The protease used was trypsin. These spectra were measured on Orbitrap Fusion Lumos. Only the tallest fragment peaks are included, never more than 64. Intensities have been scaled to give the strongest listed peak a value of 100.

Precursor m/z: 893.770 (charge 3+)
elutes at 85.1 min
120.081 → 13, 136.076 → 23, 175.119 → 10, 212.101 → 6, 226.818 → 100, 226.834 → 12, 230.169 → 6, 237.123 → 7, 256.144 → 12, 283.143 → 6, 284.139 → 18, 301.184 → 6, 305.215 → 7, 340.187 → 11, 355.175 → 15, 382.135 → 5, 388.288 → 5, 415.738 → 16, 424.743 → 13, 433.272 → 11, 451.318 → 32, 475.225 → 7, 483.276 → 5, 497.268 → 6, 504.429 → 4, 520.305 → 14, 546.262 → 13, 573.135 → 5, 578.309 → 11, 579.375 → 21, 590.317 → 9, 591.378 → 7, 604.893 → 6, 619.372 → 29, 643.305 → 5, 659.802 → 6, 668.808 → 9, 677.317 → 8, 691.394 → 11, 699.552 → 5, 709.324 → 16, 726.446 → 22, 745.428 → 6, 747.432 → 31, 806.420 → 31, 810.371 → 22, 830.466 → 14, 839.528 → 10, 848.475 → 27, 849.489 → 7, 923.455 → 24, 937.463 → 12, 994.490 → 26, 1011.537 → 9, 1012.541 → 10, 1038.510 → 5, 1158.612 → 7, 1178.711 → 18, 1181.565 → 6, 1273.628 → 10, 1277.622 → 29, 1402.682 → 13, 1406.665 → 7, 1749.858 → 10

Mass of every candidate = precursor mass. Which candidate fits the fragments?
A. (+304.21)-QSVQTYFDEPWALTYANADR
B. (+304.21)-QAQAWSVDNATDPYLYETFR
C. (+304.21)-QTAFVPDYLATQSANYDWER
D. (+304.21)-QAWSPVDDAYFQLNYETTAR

Option A. b and y ions matched: 18 for A, 2 for B, 2 for C and 2 for D.

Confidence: very strong, 99%
Identified fragments: 120.081 -> imm(F), 136.076 -> imm(Y), 175.119 -> y1+, 256.144 -> internal-PW-CO, 284.139 -> internal-PW, 305.215 -> tag ion, 355.175 -> internal-PWA, 433.272 -> b1+, 475.225 -> y4+, 520.305 -> b2+, 546.262 -> y5+, 591.378 -> a3+, 619.372 -> b3+, 709.324 -> y6+, 747.432 -> b4+, 810.371 -> y7+, 830.466 -> b5-H2O+, 848.475 -> b5+, 923.455 -> y8+, 994.490 -> y9+, 1011.537 -> b6+, 1012.541 -> b6+ 13C, 1158.612 -> b7+, 1273.628 -> b8+, 1277.622 -> y11+, 1402.682 -> b9+, 1406.665 -> y12+